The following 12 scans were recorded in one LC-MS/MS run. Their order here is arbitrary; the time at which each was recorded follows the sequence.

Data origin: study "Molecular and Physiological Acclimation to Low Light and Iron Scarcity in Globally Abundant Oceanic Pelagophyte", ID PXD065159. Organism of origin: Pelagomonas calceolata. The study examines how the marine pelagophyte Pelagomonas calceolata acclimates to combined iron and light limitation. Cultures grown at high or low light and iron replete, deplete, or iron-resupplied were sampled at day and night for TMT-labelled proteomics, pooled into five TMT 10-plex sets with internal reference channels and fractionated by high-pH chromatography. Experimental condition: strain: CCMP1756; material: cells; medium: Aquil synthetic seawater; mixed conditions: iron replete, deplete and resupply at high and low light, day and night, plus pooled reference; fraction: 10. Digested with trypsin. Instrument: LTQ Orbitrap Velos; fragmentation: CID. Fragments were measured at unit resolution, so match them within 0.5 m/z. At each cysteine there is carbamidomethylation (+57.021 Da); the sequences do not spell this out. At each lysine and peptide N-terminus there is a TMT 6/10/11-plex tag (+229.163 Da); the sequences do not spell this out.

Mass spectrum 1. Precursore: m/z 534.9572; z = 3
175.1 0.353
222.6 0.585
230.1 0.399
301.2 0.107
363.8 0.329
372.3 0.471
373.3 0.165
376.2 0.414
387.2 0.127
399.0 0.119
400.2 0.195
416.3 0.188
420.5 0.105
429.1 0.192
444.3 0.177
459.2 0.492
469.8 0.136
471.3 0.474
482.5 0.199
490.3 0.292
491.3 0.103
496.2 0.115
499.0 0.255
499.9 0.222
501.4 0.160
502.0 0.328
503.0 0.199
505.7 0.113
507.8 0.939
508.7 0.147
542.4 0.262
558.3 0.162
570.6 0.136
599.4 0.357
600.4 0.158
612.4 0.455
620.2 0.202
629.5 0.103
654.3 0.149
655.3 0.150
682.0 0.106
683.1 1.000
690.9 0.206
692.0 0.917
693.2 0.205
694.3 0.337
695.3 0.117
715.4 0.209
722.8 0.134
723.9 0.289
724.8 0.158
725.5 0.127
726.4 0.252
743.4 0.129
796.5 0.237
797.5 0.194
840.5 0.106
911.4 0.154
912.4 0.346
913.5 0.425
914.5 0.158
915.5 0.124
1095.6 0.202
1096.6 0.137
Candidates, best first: {"AVAAGM[Oxidation]NPSDLRR": "99%"}
Peak assignments:
ion	m/z
y3(2+)	222.6
b3	471.3
a2 or y6(2+)	372.3
b5	599.4
y1	175.1
b4	542.4
b2	400.2
y7(2+) or y12-H2O(3+)	429.1
y3	444.3
b5 M+1	600.4
y6	743.4
b1	301.2
RT (min): 36.6

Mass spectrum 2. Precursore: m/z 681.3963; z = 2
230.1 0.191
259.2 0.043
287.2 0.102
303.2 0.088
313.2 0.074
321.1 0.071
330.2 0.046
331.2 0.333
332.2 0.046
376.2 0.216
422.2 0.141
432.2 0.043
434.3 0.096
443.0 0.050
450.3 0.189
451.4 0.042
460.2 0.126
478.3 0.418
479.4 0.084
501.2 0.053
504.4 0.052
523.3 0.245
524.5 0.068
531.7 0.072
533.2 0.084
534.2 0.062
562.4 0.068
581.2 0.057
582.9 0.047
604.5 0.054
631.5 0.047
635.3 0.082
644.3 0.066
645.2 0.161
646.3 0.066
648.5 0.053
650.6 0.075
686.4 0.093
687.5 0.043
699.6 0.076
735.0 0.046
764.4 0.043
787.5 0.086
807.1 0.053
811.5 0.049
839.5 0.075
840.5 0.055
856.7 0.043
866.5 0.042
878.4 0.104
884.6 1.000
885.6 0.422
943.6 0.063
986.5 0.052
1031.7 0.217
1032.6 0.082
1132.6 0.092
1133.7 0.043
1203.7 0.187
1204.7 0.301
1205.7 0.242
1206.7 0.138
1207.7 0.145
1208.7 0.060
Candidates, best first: {"TFPTYFK": "99%"}
Peak assignments:
ion	m/z
y5	884.6
y5 M+1	885.6
b2	478.3
b1	331.2
y2	523.3
y6	1031.7
y1	376.2
a2	450.3
b2-H2O	460.2
y3	686.4
a1	303.2
y4	787.5
b2 M+1	479.4
y6 M+1	1032.6
b5	839.5
y2 M+1	524.5
a4	648.5
b6	986.5
a5	811.5
y3 M+1	687.5
y5-H2O	866.5
RT (min): 61.0

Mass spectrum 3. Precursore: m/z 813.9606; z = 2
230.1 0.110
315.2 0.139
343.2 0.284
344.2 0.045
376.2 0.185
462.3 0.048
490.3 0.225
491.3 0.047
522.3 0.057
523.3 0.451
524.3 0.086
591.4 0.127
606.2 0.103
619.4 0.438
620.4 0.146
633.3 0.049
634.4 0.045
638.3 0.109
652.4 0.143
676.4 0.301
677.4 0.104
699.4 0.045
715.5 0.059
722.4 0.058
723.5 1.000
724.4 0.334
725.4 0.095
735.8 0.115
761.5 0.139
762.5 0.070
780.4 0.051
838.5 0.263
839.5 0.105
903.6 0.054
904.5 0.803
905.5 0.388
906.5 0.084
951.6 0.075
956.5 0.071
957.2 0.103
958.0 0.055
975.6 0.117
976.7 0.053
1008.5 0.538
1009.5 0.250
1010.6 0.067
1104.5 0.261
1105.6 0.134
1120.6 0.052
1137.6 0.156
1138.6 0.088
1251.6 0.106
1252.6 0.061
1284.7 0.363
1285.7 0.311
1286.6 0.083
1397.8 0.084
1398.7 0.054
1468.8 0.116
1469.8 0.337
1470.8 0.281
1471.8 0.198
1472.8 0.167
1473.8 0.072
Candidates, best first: {"IFEGIDAEFK": "99%"}
Peak assignments:
ion	m/z
y4	723.5
b6	904.5
y7	1008.5
y2	523.3
b3	619.4
b6 M+1	905.5
y9	1284.7
y4 M+1	724.4
y9 M+1	1285.7
b4	676.4
b1	343.2
y5	838.5
b8	1104.5
y7 M+1	1009.5
b2	490.3
y1	376.2
y8	1137.6
b3 M+1	620.4
y3	652.4
a1	315.2
a5	761.5
b8 M+1	1105.6
a3	591.4
b7	975.6
b9	1251.6
y5 M+1	839.5
b4 M+1	677.4
y8 M+1	1138.6
y2 M+1	524.3
y6	951.6
b9 M+1	1252.6
b7 M+1	976.7
y8-NH3	1120.6
a2	462.3
b2 M+1	491.3
RT (min): 69.9

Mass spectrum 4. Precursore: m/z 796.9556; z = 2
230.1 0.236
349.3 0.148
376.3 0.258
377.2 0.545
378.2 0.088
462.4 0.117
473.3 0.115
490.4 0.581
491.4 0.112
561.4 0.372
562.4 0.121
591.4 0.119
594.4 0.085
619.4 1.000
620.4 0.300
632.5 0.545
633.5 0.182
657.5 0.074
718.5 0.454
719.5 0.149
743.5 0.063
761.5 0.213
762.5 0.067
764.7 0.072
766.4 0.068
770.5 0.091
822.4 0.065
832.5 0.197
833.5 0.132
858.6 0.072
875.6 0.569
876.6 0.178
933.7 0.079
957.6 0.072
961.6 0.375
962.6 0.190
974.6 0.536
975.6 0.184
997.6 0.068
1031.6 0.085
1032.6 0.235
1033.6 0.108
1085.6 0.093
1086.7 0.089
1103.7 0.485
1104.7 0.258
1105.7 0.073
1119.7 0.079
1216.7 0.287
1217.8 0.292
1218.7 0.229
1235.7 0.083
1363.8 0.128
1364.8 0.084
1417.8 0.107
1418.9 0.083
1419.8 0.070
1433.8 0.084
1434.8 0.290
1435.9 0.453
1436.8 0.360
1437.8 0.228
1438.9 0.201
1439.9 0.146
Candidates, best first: {"FLEVNEAANK": "99%"}
Peak assignments:
ion	m/z
b3	619.4
y2 or b2	490.4
y6	875.6
b1	377.2
y4	632.5
y7	974.6
y8	1103.7
b4	718.5
b6	961.6
y3	561.4
b3 M+1	620.4
b9	1217.8
y9	1216.7
y1	376.3
y8 M+1	1104.7
b7	1032.6
b9 M+1	1218.7
y5	761.5
b5	832.5
b6 M+1	962.6
y7 M+1	975.6
y4 M+1	633.5
y6 M+1	876.6
b4 M+1	719.5
a1	349.3
b5 M+1	833.5
y3 M+1	562.4
a3	591.4
a2	462.4
y2-NH3 or b2-NH3	473.3
b7 M+1	1033.6
b8-H2O or y8-H2O	1085.6
b1 M+1	378.2
a6	933.7
y7-NH3	957.6
y6-NH3	858.6
y5 M+1	762.5
y5-H2O	743.5
RT (min): 57.2

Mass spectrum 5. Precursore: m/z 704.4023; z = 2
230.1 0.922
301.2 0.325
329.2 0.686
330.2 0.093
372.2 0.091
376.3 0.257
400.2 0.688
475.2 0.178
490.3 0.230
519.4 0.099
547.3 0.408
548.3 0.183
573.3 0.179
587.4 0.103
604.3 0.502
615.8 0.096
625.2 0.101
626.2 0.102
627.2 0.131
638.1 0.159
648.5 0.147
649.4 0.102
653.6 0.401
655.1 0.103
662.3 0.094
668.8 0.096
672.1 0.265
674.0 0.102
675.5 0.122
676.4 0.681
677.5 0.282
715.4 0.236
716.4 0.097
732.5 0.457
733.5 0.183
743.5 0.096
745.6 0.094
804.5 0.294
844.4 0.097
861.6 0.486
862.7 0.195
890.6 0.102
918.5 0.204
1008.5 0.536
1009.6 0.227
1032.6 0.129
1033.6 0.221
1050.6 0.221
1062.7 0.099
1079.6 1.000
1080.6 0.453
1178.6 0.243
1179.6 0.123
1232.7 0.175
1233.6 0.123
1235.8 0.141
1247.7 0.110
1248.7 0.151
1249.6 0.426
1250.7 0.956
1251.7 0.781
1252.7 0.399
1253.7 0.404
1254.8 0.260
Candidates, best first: {"VAFEQNNK": "99%"}
Peak assignments:
ion	m/z
y7	1079.6
b2	400.2
b1	329.2
b4	676.4
y6	1008.5
y3	604.3
y5	861.6
y4	732.5
y7 M+1	1080.6
b3	547.3
a1	301.2
b5	804.5
b4 M+1	677.5
y1	376.3
y2	490.3
y6 M+1	1009.6
b6	918.5
y5 M+1	862.7
y4 M+1	733.5
b3 M+1	548.3
b7	1032.6
a3	519.4
y5-NH3	844.4
a2	372.2
RT (min): 45.8

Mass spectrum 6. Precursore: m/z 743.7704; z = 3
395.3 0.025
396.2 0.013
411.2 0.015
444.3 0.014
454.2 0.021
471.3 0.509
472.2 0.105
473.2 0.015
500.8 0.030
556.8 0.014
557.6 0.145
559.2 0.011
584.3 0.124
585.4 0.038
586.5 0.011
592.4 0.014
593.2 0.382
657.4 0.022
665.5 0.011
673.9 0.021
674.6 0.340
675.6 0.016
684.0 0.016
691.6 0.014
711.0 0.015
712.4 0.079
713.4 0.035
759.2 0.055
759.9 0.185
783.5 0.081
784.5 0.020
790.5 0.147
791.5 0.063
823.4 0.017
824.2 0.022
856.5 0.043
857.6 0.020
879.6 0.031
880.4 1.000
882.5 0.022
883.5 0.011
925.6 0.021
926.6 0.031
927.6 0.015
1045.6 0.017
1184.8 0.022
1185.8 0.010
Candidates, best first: {"TAAFAVPLLAYVAQLPAQR": "99%"}
Peak assignments:
ion	m/z
b15(2+)	880.4
y4	471.3
b10(2+)	593.2
b11(2+)	674.6
b13(2+)	759.9
b6	790.5
b9(2+)	557.6
y5	584.3
y4 M+1	472.2
y7	783.5
y6	712.4
b6 M+1	791.5
y5 M+1	585.4
y6 M+1	713.4
y8	882.5
b10	1184.8
y4-NH3	454.2
y7 M+1	784.5
y9	1045.6
y8 M+1	883.5
b10 M+1	1185.8
RT (min): 75.9

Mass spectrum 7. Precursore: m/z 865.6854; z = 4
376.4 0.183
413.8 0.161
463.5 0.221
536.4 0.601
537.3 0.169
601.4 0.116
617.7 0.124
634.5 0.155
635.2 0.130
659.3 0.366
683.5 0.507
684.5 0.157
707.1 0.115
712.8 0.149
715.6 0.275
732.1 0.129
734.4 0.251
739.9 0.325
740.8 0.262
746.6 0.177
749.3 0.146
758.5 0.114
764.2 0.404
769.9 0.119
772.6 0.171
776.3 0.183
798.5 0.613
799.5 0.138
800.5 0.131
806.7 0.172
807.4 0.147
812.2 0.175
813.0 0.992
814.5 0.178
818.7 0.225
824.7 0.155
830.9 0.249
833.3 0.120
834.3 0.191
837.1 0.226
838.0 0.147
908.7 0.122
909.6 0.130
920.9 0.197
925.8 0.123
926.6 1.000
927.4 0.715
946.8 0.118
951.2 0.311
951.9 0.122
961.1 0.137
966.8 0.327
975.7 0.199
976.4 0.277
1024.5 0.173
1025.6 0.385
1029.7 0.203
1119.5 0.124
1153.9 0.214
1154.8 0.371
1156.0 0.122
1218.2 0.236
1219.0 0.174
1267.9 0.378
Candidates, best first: {"LGHCEVFEDLNKM[Oxidation]STAQVQDFCK": "99%"}
Peak assignments:
ion	m/z
y5	926.6
y4	798.5
y2	536.4
y3	683.5
y6	1025.6
b18(2+)	1267.9
b9(2+)	659.3
b12(2+)	951.2
b10(2+) or y14(3+)	715.6
b17(2+)	1218.2
b6(2+)	463.5
y1	376.4
b13(2+)	1024.5
b11(2+)	772.6
y2 M+1	537.3
b5(2+)	413.8
y3 M+1	684.5
y4 M+1	799.5
b8(2+)	601.4
RT (min): 60.0

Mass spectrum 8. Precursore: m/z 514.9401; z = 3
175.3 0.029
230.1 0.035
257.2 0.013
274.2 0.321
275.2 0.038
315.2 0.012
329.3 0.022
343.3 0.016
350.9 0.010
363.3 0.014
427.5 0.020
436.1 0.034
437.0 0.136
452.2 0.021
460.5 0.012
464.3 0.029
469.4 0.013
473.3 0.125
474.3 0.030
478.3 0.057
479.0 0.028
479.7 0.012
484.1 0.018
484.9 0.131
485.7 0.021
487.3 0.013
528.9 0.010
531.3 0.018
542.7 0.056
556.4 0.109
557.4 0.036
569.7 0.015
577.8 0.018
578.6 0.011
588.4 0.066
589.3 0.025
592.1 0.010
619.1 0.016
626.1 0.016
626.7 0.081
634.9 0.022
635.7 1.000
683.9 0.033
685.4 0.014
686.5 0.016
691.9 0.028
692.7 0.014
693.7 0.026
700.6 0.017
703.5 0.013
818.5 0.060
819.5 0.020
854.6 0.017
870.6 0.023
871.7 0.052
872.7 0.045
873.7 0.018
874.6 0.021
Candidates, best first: {"VTTTADHGAADVR": "99%"}
Peak assignments:
ion	m/z
b11(2+)	635.7
y2	274.2
b11-H2O(2+)	626.7
y6	588.4
b6	818.5
b7(2+)	478.3
y1	175.3
y6 M+1	589.3
b1	329.3
b6 M+1	819.5
RT (min): 35.0

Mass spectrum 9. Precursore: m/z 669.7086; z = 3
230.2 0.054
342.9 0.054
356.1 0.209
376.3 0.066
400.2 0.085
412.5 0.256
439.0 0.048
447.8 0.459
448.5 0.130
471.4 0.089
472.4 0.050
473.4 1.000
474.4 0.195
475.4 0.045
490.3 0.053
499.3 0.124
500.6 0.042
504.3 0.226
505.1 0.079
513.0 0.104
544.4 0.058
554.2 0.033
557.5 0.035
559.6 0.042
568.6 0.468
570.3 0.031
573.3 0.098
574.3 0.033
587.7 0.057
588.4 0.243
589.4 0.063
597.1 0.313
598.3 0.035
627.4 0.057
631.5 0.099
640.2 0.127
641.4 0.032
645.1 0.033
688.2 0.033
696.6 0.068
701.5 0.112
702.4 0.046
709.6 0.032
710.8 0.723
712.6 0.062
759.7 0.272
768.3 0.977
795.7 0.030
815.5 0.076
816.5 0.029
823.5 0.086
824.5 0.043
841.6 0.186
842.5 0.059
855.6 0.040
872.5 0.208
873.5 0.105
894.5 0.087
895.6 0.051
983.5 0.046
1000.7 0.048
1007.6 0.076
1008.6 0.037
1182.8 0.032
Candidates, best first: {"MPDHLALQGNLDPK": "99%"}
Peak assignments:
ion	m/z
y2	473.4
b12(2+)	768.3
b11(2+)	710.8
b8(2+)	568.6
b6(2+)	447.8
b9(2+)	597.1
b5(2+)	412.5
y3	588.4
b7(2+)	504.3
b4(2+)	356.1
y6	872.5
y2 M+1	474.4
y4	701.5
y6 M+1	873.5
b3	573.3
b6	894.5
b5	823.5
y5	815.5
b7	1007.6
y1	376.3
y3 M+1	589.4
b6 M+1	895.6
y7	1000.7
y4 M+1	702.4
b5 M+1	824.5
y6-NH3	855.6
b7 M+1	1008.6
y8(2+)	557.5
b3 M+1	574.3
RT (min): 56.4

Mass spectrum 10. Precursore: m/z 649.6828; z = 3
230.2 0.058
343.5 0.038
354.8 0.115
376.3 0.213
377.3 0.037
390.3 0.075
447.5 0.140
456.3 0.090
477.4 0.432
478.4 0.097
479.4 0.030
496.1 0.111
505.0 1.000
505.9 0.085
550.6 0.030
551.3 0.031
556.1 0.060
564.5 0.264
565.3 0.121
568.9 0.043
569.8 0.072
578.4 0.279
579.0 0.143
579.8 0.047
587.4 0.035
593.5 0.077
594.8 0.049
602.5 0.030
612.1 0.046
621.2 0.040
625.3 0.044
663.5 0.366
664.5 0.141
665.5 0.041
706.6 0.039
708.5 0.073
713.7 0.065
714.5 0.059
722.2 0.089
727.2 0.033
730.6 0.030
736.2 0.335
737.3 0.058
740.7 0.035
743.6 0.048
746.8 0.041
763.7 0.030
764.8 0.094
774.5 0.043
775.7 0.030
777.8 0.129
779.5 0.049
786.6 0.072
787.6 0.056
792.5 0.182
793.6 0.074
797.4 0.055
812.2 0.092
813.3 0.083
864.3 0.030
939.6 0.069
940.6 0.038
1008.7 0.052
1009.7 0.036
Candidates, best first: {"LIHDANDFEWTK": "99%"}
Peak assignments:
ion	m/z
b7(2+)	505.0
y2	477.4
y3	663.5
b10(2+)	736.2
b8(2+)	578.4
y1	376.3
y4	792.5
y3 M+1	664.5
b6(2+)	447.5
b4(2+)	354.8
y2 M+1	478.4
b2	456.3
b3	593.5
b5(2+)	390.3
y4 M+1	793.6
b4	708.5
b11(2+)	786.6
y5	939.6
b7	1008.7
b5	779.5
y4-H2O	774.5
y5 M+1	940.6
y1 M+1	377.3
b7 M+1	1009.7
RT (min): 60.3

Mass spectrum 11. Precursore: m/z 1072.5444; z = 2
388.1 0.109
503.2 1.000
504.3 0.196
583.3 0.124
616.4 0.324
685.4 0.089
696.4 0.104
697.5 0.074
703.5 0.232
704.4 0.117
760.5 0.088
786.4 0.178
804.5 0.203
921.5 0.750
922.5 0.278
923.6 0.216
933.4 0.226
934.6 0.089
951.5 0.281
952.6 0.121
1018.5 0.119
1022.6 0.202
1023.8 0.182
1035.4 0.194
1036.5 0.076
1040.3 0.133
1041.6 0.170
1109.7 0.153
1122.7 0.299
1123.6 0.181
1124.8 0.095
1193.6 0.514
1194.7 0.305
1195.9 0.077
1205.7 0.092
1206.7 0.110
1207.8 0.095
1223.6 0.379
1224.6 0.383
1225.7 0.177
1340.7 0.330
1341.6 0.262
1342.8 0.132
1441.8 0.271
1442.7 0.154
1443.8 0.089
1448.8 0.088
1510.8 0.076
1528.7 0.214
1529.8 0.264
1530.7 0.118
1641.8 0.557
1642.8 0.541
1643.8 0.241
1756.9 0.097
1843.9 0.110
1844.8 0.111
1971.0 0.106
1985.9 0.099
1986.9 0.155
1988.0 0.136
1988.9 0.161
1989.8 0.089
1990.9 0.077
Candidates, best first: {"ASDLSTFASNPQLGSYTR": "99%"}
Peak assignments:
ion	m/z
b3	503.2
y8	921.5
y15	1641.8
y15 M+1	1642.8
y11	1193.6
b10	1223.6
y12	1340.7
b4	616.4
y11 M+1	1194.7
y10	1122.7
b7	951.5
y8 M+1	922.5
y13	1441.8
y12 M+1	1341.6
b5	703.5
b7-H2O	933.4
y14	1528.7
b6	804.5
b8	1022.6
b3 M+1	504.3
y9	1035.4
y10 M+1	1123.6
b6-H2O	786.4
y13 M+1	1442.7
b9	1109.7
y5	583.3
b7 M+1	952.6
y9-NH3	1018.5
b5 M+1	704.4
y17 M+1	1844.8
y17	1843.9
b2	388.1
y6	696.4
y16	1756.9
b10-H2O	1205.7
b5-H2O	685.4
b12	1448.8
y14-H2O	1510.8
y9 M+1	1036.5
RT (min): 59.6

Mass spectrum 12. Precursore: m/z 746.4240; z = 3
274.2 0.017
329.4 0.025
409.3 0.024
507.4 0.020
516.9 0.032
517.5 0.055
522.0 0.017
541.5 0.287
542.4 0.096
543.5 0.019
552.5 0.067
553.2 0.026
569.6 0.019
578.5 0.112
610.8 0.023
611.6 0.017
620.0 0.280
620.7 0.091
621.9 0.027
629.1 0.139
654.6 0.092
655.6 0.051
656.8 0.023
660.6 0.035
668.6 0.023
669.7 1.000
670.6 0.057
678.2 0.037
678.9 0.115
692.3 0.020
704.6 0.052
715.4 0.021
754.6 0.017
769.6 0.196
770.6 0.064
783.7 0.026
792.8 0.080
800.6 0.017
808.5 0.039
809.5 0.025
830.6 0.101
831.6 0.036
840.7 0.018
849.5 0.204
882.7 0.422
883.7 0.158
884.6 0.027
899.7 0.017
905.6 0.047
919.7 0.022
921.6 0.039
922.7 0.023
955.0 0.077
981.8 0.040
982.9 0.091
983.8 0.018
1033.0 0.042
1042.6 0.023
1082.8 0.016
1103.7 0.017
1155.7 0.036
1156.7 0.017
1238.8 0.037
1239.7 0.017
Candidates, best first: {"LSSPESPDLTVIDLPGIVR": "99%"}
Peak assignments:
ion	m/z
b11-H2O(2+)	669.7
y8	882.7
y5	541.5
b10-H2O(2+)	620.0
b14(2+)	849.5
y7	769.6
y8 M+1	883.7
b10(2+)	629.1
b9(2+)	578.5
b6	830.6
y5 M+1	542.4
y6	654.6
b17(2+)	982.9
b13(2+)	792.8
y7 M+1	770.6
b3	517.5
y13(2+)	704.6
y6 M+1	655.6
y9	981.8
b10-H2O	1238.8
b6 M+1	831.6
b9	1155.7
b13-H2O(2+)	783.7
b8	1042.6
b10-H2O M+1	1239.7
b9 M+1	1156.7
y10	1082.8
RT (min): 71.7